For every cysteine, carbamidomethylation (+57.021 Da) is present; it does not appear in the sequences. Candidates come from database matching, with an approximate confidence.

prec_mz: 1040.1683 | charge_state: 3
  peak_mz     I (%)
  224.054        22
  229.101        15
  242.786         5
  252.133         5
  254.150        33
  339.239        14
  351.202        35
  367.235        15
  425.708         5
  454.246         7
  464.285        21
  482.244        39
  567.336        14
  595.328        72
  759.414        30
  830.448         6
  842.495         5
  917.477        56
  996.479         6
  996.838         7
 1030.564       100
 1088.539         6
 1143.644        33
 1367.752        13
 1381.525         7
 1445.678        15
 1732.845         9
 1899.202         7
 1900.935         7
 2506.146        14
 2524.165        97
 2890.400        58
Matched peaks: 759.414 y8; 830.448 y9; 917.477 y10; 1030.564 y11; 1143.644 y12; 1367.752 y14; 1732.845 y17; 2524.165 y24; 2890.400 y28; 229.101 b2; 482.244 b5; 595.328 b6; 2506.146 y24-18; 454.246 a5; 567.336 a6; 252.133 int PPG; 254.150 int PGV; 351.202 int PPGV; 367.235 int PGVI; 464.285 int PPGVI
Plausible peptides:
- MPPGVIPTSYDNNSYDSHILSASAQGAAVR (confidence 90%)
Chemical formula: C134H208N38O46S; Intensity explained: 87%; Bond coverage: 10 of 29; Protein: 2-phospho-L-lactate guanylyltransferase (cofC, A0A060HG41); Taxon: Nitrososphaera viennensis; Neutral mass: 3117.483 Da

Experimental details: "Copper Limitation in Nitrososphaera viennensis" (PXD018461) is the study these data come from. The sample material stems from Nitrososphaera viennensis EN76. Sample conditions: strain: EN76; material: cells; treatment: copper limitation (TETA chelator); time: 13 days; extract: TRIzol protein extract. Proteins were cut into peptides with trypsin. Data were collected on Q Exactive Plus. These are deconvoluted peaks, so an ion of higher charge, the precursor included, can appear at its 1+ m/z.